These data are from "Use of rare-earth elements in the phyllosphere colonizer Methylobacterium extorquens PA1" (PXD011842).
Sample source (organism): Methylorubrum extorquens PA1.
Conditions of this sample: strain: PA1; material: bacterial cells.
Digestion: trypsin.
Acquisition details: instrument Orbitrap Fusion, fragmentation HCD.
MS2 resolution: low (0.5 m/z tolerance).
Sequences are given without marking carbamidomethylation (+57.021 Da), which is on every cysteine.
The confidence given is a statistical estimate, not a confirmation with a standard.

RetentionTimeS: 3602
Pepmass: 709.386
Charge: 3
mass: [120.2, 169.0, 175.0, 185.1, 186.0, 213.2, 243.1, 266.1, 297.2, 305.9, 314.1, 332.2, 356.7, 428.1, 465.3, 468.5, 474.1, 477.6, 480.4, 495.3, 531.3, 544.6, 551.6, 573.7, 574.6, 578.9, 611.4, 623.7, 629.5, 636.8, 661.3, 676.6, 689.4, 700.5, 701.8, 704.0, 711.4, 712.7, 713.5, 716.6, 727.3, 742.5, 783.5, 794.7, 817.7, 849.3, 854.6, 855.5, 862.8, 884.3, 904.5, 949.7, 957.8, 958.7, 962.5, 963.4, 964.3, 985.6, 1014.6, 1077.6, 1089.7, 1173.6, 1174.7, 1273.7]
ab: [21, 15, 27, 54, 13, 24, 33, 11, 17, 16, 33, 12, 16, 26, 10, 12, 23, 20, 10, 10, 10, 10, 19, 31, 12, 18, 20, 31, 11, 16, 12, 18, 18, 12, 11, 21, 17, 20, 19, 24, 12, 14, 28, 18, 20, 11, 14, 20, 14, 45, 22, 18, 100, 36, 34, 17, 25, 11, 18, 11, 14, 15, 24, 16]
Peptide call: VIFAQDRETLVAATHALDR (firm, 99%)
Mods: none
Chemical formula: C93H152N28O29
Theoretical neutral mass: 2125.1280 Da
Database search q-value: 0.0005
Neutral mass: 2125.136 Da
What each peak is:
120.2,imm. F
175.0,y1
185.1,a2
213.2,b2
332.2,a3
356.7,y6(2+) or y10(3+)
474.1,y4
477.6,y9(2+)
480.4,b8(2+)
611.4,y5
636.8,b11(2+)
676.6,y18(3+)
727.3,y13(2+)
783.5,y7
854.6,y8
862.8,b16(2+)
884.3,y16(2+)
957.8,y17(2+)
1173.6,b10